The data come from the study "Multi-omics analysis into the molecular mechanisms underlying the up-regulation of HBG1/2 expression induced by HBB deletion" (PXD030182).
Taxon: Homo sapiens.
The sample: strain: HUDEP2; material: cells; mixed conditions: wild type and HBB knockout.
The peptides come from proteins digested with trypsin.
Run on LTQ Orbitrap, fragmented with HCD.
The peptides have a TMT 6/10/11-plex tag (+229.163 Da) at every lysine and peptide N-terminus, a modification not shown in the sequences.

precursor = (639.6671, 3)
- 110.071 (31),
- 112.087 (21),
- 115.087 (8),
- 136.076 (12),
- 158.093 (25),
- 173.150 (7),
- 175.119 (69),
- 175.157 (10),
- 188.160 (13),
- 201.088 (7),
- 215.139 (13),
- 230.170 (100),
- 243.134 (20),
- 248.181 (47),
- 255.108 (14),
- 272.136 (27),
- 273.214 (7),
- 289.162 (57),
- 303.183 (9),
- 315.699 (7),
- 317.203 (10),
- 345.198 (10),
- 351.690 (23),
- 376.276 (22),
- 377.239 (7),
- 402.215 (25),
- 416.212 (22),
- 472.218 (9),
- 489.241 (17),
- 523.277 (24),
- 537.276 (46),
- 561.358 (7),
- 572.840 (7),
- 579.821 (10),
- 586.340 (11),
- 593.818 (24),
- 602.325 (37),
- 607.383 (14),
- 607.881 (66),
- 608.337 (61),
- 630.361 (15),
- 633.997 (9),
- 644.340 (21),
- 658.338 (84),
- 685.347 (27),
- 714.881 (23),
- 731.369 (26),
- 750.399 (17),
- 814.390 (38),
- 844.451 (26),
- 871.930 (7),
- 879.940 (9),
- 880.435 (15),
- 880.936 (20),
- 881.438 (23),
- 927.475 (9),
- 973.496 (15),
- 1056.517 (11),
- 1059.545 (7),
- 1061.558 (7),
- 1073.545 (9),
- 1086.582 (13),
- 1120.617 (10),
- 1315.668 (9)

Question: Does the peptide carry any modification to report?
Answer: Modifications to report: none.

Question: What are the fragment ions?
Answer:
| m/z | ion |
|---|---|
| 112.087 | imm R-NH3 |
| 158.093 | y1-NH3 |
| 175.119 | y1 |
| 201.088 | int(AE) |
| 215.139 | int(EL-CO) |
| 230.170 | intact tag |
| 243.134 | int(EL) |
| 272.136 | y2-NH3 |
| 289.162 | y2 |
| 317.203 | b1 |
| 351.690 | b4++ |
| 416.212 | b5++ |
| 472.218 | y4-NH3 |
| 489.241 | y4 |
| 537.276 | b7++ |
| 593.818 | b8++ |
| 602.325 | y5 |
| 633.997 | precursor-NH3+++ |
| 658.338 | b9++ |
| 685.347 | b4-NH3 |
| 714.881 | b10++ |
| 731.369 | y6 |
| 750.399 | b11++ |
| 814.390 | b5-NH3 |
| 844.451 | y7 |
| 927.475 | b6-NH3 |
| 973.496 | y8 |
| 1056.517 | b7-NH3 |
| 1073.545 | b7 |
| 1086.582 | y9 |
| 1315.668 | b9 |

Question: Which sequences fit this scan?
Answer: SNRDELELELAENR (0.99)

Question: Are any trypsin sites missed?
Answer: Cleavage did not occur after R3; the total is 1.

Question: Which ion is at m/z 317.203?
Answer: At m/z 317.203: b1, corresponding to the first residue (S), charge 1+.

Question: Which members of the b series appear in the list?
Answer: b1, b4, b5, b7, b8, b9, b10 and b11.

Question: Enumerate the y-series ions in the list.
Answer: y1, y2, y4, y5, y6, y7, y8 and y9.